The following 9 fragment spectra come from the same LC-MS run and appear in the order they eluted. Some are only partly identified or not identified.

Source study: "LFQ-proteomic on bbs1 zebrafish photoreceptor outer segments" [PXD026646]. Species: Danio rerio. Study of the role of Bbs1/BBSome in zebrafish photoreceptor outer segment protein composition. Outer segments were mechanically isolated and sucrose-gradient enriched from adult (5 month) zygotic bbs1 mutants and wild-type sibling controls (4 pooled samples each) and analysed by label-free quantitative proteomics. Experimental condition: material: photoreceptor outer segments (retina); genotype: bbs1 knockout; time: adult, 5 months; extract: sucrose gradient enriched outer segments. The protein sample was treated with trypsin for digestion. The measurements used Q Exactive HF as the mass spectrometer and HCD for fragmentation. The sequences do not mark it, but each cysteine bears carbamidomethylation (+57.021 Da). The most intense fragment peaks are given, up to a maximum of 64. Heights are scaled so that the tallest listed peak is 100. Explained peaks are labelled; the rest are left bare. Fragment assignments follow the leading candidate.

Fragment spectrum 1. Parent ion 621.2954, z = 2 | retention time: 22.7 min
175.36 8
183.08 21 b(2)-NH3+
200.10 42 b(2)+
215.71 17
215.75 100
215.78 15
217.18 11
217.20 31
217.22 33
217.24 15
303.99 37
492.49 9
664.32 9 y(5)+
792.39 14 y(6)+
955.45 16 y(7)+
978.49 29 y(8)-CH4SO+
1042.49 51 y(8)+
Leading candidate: AQSYQEM(+15.99)QIK
Confidence in the match: strong, 90%
Not ruled out: none found
Chemical formula: C52H84N14O19S; Protein match: Kinectin 1 (ktn1, E7F049); Position in protein: 442-451; Stretches of unproven order: A1-Q2, E6-K10

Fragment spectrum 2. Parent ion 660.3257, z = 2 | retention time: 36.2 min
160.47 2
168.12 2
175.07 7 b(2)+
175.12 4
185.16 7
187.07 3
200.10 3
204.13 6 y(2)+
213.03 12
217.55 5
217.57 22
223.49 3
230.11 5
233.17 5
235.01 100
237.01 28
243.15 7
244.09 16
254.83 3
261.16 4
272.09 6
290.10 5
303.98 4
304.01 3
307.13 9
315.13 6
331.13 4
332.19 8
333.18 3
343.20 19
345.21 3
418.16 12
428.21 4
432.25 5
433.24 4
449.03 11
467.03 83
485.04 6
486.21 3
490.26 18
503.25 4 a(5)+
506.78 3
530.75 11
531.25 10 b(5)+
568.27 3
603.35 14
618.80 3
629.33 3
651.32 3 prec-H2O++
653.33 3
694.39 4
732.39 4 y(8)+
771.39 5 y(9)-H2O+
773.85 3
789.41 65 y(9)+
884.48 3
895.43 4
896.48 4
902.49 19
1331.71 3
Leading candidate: SSEQVGVGLGSDGK
Confidence in the match: strong, 90%
Not ruled out: none found
Chemical formula: C53H90N16O23; Protein match: GLI pathogenesis-related 2 (glipr2, A0A8M9QEP8); Position in protein: 500-513; Stretches of unproven order: E3-V5, V7-D12, G13-K14

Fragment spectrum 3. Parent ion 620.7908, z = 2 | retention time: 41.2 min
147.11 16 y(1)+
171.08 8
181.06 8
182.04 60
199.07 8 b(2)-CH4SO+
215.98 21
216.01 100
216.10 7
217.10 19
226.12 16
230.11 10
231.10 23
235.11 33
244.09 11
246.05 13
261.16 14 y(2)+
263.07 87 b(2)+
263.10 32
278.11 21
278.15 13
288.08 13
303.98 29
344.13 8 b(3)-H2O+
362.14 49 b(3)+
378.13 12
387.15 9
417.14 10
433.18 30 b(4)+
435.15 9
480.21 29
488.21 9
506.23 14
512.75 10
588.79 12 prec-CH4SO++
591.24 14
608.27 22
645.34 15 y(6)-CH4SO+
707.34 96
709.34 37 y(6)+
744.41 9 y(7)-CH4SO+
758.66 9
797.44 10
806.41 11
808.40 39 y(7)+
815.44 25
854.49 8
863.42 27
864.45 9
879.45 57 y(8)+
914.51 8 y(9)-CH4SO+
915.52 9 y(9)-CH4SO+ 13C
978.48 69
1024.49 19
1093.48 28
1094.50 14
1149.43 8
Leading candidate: DM(+15.99)VAVMM(+15.99)AVNK
Confidence in the match: weak, 60%
Not ruled out: DM(+15.99)VAVM(+15.99)MAVNK (very weak, 35%)
Too few site-determining ions to place the modification firmly.
Protein match: Phosphodiesterase (pde6a, Q800E7); Position in protein: 188-198
Likely co-fragmented peptide: FDDGVVQSDMK/2 at m/z 620.78, with b(2)+ 263.10, y(2)+ 278.15, b(3)+ 378.13, b(4)+ 435.15, y(4)+ 480.21, y(5)+ 608.27, y(6)+ 707.34, y(7)+ 806.41, y(10)+ 1093.48

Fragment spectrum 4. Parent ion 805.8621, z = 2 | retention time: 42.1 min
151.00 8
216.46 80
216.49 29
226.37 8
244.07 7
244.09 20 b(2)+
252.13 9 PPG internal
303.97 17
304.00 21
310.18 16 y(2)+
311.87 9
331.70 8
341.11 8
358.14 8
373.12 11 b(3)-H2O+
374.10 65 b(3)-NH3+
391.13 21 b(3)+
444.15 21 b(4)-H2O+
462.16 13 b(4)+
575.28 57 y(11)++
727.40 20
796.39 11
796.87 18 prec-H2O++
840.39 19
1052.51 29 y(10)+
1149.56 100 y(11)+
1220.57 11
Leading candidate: QDM(+15.99)APPGGYGPVDYK
Confidence in the match: strong, 90%
Not ruled out: none found
Chemical formula: C71H103N17O24S; Protein match: NADH dehydrogenase [ubiquinone] 1 alpha subcomplex subunit 13 (ndufa13, Q6PC49); Position in protein: 8-22; Stretches of unproven order: Q1-D2, P6-D13, Y14-K15

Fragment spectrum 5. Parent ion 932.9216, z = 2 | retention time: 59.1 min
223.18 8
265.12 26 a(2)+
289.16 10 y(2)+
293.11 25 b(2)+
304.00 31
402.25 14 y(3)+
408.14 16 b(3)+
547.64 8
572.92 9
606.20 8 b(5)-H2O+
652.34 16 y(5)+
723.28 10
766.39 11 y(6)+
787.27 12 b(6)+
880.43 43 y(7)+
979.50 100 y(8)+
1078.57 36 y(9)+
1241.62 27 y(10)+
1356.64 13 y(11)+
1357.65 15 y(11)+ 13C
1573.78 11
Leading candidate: YEDTDYVVNNSYLNR
Confidence in the match: very strong, 99%
Not ruled out: none found
Chemical formula: C81H117N21O30; Protein match: Galectin (lgals9l1, Q6PBV2); Position in protein: 65-79; Stretches of unproven order: Y1-E2, S11-Y12, N14-R15

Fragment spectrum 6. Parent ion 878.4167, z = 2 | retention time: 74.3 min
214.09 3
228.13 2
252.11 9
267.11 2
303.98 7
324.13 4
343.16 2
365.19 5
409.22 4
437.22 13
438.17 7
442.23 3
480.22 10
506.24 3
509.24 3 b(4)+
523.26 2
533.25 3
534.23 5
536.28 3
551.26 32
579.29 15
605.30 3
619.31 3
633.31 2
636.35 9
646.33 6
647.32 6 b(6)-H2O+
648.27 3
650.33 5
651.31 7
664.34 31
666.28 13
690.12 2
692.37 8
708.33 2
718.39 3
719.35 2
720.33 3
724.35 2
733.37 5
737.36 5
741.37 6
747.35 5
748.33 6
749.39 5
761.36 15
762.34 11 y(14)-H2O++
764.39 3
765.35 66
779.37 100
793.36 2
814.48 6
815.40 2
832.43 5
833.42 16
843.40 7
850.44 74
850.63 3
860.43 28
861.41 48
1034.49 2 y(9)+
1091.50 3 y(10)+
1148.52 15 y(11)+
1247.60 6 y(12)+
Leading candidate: LTFM(+15.99)VGGPEEEFNAAK
Confidence in the match: strong, 90%
Not ruled out: none found
Chemical formula: C78H118N18O26S; Protein match: 3-hydroxyisobutyrate dehydrogenase (hibadhb, Q7SXJ4); Position in protein: 164-179; Stretches of unproven order: L1-M4, P8-K16

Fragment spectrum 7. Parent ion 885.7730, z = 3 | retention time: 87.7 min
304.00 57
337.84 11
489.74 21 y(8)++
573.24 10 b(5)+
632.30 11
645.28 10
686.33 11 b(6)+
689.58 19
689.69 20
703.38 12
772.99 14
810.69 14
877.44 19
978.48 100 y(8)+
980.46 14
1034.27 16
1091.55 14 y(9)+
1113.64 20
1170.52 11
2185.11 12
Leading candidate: ITDENLQSQTTGLYIPEYEEALK
Confidence in the match: weak, 60%
Not ruled out: none found

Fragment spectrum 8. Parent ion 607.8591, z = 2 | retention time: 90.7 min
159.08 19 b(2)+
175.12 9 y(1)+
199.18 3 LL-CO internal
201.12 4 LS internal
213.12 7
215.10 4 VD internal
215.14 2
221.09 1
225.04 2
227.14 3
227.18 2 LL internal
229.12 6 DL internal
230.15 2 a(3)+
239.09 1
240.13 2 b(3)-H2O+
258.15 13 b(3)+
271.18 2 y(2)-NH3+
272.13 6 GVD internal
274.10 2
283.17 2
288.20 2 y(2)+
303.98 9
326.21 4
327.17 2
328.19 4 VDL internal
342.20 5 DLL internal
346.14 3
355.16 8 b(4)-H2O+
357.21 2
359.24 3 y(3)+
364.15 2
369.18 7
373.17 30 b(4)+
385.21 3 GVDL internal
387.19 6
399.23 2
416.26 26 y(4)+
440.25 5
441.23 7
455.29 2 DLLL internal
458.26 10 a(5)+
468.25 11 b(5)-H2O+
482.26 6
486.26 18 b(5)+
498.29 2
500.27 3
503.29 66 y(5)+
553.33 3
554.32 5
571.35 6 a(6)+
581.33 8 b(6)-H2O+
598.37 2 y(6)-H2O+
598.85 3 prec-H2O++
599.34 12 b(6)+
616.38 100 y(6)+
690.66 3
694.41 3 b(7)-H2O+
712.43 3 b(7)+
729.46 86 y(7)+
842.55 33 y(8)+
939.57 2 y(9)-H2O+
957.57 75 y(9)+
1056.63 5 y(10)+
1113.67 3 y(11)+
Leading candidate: TGVDLLLSGALR
Confidence in the match: very strong, 99%
Not ruled out: none found
Chemical formula: C53H95N15O17; Protein match: Solute carrier family 3 member 2b isoform X1 (slc3a2b, A0ACD6B586); Position in protein: 293-304; Stretches of unproven order: none

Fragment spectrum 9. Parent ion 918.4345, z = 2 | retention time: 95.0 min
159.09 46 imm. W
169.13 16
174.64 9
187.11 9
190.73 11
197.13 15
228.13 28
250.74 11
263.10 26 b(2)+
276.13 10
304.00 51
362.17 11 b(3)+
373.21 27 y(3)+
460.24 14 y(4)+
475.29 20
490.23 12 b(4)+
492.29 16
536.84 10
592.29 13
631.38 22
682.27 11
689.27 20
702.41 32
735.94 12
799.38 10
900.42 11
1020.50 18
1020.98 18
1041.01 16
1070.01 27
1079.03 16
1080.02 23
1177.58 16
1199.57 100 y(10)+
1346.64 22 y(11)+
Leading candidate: FDVQFPDNNWLSPEK
Confidence in the match: strong, 90%
Not ruled out: none found
Chemical formula: C85H118N20O26; Protein match: DnaJ homolog subfamily A member 2 (dnaja2a, Q7ZUP5); Position in protein: 334-348; Stretches of unproven order: F1-D2, P6-L11, P13-K15